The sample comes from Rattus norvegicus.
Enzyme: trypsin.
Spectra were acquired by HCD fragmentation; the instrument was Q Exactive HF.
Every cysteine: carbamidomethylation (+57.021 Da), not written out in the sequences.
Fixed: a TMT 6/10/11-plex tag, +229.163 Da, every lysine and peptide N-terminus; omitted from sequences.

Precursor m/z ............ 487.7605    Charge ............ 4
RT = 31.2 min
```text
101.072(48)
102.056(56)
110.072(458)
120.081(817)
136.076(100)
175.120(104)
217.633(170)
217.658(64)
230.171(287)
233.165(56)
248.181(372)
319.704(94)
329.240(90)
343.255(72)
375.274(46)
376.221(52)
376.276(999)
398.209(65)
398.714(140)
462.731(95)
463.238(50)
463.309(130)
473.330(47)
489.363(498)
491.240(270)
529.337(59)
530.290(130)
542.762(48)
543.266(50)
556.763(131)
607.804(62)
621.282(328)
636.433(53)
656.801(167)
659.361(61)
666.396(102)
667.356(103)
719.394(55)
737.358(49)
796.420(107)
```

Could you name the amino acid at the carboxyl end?
K = lysine.

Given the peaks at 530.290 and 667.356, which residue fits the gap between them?
The match is histidine (H): gap 137.066, residue mass 137.059.

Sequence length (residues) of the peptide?
Residue count: 12.

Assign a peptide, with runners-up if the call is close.
YHHQEGMEAFLK (confidence 0.99)

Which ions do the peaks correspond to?
101.072  imm(Q)
102.056  imm(E)
110.072  imm(H)
120.081  imm(F)
136.076  imm(Y)
230.171  whole tag
376.276  y1
398.209  b4++
462.731  b5++
489.363  y2
491.240  b6++
530.290  b2
556.763  b7++
621.282  b8++
636.433  y3
656.801  b9++
667.356  b3

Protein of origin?
Carboxypeptidase M (Cpm, A6IGT0), residues 22 to 33.

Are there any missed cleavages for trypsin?
No missed sites.

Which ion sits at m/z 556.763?
The ion at m/z 556.763 is b7++, corresponding to the first 7 residues (YHHQEGM), charge 2+.

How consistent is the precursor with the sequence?
The calculated m/z is 487.7592, so the error is +2.6 ppm.